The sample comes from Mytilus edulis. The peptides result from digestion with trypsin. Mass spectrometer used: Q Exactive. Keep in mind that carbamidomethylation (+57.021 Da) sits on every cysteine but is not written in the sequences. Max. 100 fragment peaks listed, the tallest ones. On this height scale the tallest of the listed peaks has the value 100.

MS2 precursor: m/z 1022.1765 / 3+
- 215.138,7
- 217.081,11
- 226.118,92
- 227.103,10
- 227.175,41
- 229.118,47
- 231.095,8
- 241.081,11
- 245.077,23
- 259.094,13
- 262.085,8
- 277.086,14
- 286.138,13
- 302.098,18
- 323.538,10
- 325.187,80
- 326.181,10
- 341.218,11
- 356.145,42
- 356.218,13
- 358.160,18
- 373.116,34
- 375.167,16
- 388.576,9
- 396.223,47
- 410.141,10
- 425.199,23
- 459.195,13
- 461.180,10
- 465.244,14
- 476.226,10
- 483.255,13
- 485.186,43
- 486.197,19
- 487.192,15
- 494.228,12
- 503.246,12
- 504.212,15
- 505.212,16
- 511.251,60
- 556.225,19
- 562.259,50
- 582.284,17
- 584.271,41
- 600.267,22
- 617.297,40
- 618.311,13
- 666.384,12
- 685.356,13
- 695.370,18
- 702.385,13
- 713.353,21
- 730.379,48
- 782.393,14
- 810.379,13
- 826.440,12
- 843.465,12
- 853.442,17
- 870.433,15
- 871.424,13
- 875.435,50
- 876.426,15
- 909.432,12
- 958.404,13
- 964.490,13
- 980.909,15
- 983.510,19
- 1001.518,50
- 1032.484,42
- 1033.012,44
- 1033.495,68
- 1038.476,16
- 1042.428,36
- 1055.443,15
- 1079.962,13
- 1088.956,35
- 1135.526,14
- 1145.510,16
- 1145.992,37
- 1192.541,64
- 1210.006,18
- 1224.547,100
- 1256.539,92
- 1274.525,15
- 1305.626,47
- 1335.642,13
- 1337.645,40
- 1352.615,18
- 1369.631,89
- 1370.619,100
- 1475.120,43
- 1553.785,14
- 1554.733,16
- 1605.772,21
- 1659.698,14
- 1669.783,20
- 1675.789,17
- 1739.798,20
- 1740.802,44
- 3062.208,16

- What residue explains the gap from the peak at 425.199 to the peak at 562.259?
  Taking the difference yields 137.060, in agreement with histidine (H), residue mass 137.059.

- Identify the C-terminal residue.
  Lysine, K.

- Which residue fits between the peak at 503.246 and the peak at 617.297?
  Difference 114.051, in line with asparagine (N) (residue mass 114.043).

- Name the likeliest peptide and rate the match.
  1. LLEM(+15.99)NLLSAPQVADAILGNQM(+15.99)FTHYDK - 99%

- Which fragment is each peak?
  {"b2": 227.18, "int(VAD)": 286.14, "int(PQV)": 325.19, "int(NLL)": 341.22, "b3": 356.22, "int(M(+15.99)NL)": 375.17, "int(APQV)": 396.22, "y3": 425.20, "b4": 503.25, "int(LEM(+15.99)N)": 504.21, "int(PQVAD)": 511.25, "y4": 562.26, "int(PQVADA)": 582.28, "y9^2": 600.27, "b5": 617.30, "b6-CH4SO": 666.38, "a6": 702.39, "b6-NH3": 713.35, "b6": 730.38, "y6": 810.38, "b7-NH3": 826.44, "b7": 843.47, "b9-H2O": 983.51, "b9": 1001.52, "y18^2": 1032.48, "y10-CH4SO": 1192.54, "y10": 1256.54, "y11-CH4SO": 1305.63, "y11-NH3": 1352.62, "y11": 1369.63, "y15": 1739.80}

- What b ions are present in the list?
  b2, b3, b4, b5, b6, b7 and b9.

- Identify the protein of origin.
  Clathrin heavy chain (MEDL_5852, A0A8S3Q3R5), residues 590 to 616.

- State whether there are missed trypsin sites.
  The peptide contains none.

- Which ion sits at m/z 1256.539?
  The signal at m/z 1256.539 corresponds to y10, namely the last 10 residues (GNQMFTHYDK), charge 1+.